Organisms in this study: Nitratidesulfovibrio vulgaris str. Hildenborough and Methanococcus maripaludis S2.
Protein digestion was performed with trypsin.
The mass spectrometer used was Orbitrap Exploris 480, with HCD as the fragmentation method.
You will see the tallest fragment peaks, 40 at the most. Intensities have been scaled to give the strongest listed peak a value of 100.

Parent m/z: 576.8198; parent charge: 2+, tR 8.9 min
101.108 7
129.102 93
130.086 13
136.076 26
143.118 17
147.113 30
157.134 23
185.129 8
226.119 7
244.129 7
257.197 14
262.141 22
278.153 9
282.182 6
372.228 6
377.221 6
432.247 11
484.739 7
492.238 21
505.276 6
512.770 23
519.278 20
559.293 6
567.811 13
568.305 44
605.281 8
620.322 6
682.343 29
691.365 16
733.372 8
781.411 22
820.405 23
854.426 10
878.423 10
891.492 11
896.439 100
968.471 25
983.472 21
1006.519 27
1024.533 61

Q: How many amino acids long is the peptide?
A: It contains 10 residues.

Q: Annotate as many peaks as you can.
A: 147.113: y1; 262.141: y2; 432.247: y4; 519.278: y5; 682.343: y6; 781.411: y7; 896.439: y8; 1024.533: y9; 512.770: y9 2+; 257.197: b2; 372.228: b3; 891.492: b8; 1006.519: b9; 129.102: y1-H2O; 130.086: y1-NH3; 244.129: y2-H2O; 878.423: y8-H2O; 101.108: a1; 567.811: precursor-H2O 2+; 568.305: precursor-NH3 2+; 136.076: immonium Y

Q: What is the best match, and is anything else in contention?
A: KKDVYSGLDK, near certain
Probable second peptide in the scan: AINYAEDKTK [z=2] - 185.129: b2; 620.322: y5; 691.365: y6; 854.426: y7; 968.471: y8